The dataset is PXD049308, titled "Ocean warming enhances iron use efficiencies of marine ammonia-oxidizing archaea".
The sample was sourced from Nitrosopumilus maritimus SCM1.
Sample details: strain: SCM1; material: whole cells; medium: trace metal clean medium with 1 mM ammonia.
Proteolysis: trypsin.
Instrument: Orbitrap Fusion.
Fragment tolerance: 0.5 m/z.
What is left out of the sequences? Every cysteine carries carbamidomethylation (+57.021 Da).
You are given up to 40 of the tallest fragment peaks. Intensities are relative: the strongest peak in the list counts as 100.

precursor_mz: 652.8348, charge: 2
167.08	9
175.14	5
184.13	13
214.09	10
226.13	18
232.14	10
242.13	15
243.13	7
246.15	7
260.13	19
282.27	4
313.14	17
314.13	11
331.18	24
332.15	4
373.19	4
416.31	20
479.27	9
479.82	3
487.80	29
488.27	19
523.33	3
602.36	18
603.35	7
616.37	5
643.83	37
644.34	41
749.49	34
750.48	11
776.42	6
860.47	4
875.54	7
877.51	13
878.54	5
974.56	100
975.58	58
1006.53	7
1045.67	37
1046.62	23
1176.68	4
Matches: {"QMAPQFWGIAR": "confident"}
Mods: none | Formula: C60H89N17O14S | Theoretical neutral mass: 1303.6496 Da | Precursor error: +4.2 ppm | Matched intensity: 74% | Bond coverage: 9 of 10 | Protein match: Small ribosomal subunit protein eS4 (rps4e, A9A5I3) | Taxon: Nitrosopumilus maritimus | Neutral mass: 1303.655 Da
Ion assignments: {"y1": 175.14, "a2": 232.14, "b2-H2O": 242.13, "y2": 246.15, "b2": 260.13, "b3-H2O": 313.14, "b3": 331.18, "y4": 416.31, "y8^2": 487.80, "y9^2": 523.33, "y5": 602.36, "y5 M+1": 603.35, "parent-H2O^2": 643.83, "y6": 749.49, "y6 M+1": 750.48, "y7-NH3": 860.47, "y7": 877.51, "y7 M+1": 878.54, "y8": 974.56, "y8 M+1": 975.58, "y9": 1045.67, "y9 M+1": 1046.62, "y10": 1176.68}